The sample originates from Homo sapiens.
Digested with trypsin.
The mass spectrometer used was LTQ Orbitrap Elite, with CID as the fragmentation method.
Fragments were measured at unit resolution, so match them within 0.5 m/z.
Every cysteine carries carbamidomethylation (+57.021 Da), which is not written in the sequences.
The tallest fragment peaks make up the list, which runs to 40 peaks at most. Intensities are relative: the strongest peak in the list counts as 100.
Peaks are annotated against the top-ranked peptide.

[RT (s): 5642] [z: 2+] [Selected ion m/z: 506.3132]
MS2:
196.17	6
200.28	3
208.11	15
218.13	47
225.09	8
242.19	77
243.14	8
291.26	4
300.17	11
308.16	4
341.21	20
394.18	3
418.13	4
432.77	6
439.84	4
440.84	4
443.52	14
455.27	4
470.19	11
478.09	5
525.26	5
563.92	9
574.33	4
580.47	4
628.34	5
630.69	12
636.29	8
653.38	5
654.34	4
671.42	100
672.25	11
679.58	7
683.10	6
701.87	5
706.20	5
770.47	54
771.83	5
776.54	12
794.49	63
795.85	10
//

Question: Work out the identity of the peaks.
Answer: 218.13 (y(2)), 574.33 (y(5)), 671.42 (y(6)), 770.47 (y(7)), 242.19 (b(2)), 341.21 (b(3)), 679.58 (b(6)), 794.49 (b(7)), 653.38 (y(6)-H2O), 225.09 (b(2)-NH3), 776.54 (b(7)-H2O), 672.25 (y(6) isotope)

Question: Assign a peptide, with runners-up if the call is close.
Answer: LQVPLKDAK, probability 99%

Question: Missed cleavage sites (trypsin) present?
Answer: 1 altogether: after K6.

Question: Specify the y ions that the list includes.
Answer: y2, y5, y6 and y7.

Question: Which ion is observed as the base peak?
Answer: m/z 671.42 corresponds to y(6), i.e. the last 6 residues (PLKDAK), charge 1+.